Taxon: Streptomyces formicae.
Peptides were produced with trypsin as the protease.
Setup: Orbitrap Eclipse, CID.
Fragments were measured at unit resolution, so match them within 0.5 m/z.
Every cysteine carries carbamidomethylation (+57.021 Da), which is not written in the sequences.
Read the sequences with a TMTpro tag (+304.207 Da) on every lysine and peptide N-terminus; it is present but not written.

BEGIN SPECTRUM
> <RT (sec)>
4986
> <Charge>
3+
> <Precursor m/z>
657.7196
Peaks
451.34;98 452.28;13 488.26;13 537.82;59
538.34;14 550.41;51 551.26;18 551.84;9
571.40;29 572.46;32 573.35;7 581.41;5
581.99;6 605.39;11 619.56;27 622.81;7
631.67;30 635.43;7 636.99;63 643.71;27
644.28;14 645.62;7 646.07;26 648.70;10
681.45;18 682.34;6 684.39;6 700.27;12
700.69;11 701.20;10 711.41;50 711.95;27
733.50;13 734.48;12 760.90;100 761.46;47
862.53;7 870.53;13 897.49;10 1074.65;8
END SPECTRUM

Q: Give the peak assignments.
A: 451.34 is y1, 452.28 is y1 isotope, 488.26 is b7²⁺, 537.82 is b8²⁺, 550.41 is y2, 551.26 is y2 isotope, 572.46 is b9-H2O²⁺, 581.41 is b9²⁺, 636.99 is b10-H2O²⁺, 646.07 is b10²⁺, 648.70 is y9²⁺, 681.45 is y3, 682.34 is y3 isotope, 711.41 is b11²⁺, 760.90 is b12²⁺, 862.53 is b6, 897.49 is y5, 1074.65 is b8

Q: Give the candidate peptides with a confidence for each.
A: SLGNSVLVSEMVK
Probability correct: 99%
Other possibilities: -

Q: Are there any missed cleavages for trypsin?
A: Count: 0.

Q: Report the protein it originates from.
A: Cysteine--tRNA ligase (cysS, A0A291QB06), residues 275 to 287.

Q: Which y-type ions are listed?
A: y1, y2, y3, y5 and y9.

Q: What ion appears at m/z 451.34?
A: For m/z 451.34, the assignment is y1: the last residue (K), charge 1+.